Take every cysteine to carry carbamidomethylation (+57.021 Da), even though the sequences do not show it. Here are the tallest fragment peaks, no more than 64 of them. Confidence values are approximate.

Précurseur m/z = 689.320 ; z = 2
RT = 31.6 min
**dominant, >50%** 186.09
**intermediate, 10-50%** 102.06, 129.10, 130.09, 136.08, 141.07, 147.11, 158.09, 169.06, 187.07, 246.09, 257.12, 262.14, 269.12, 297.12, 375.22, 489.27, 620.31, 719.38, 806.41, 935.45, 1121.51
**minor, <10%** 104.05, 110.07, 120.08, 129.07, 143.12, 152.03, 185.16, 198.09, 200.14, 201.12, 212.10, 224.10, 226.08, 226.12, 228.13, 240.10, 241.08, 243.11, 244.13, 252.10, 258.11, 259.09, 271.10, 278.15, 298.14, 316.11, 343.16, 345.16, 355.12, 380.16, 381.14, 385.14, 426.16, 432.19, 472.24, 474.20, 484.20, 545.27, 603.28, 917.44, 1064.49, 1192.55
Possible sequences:
1. ANAGEESVMNLDK	99%
Chemical formula: C55H92N16O23S | Calculated mass: 1376.6242 Da | Share of listed intensity explained: 78% | Bonds covered: 11 of 12 | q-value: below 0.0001 | Taxon: Mus musculus | Observed mass: 1376.625 Da | Order taken from the database: A1-N2
Fragment annotation:
186.09	b2
620.31	y5
489.27	y4
262.14	y2
129.10	y1-H2O
169.06	b2-NH3
806.41	y7
935.45	y8
147.11	y1
1121.51	y10
158.09	a2
375.22	y3
297.12	b4-NH3
257.12	b3
187.07	internal GE
246.09	internal MN
130.09	y1-NH3
719.38	y6
102.06	immonium E
240.10	b3-NH3
258.11	internal AGE
228.13	internal NL
472.24	y4-NH3
1192.55	y11
917.44	y8-H2O
129.07	internal AG
259.09	internal EE
104.05	immonium M
343.16	internal NLD
345.16	internal VMN
603.28	y5-NH3
1064.49	y9
241.08	internal EE-H2O
243.11	internal NAG
316.11	internal GEE
244.13	y2-H2O
432.19	internal SVMN
474.20	internal MNLD
200.14	internal NL-CO
426.16	b5-NH3

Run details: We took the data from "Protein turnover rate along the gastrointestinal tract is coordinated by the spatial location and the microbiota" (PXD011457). Origin (species): Mus musculus. Recorded for this sample: fraction: SAX fraction pH 3. Digestion enzyme: trypsin. The experiment used HCD for fragmentation.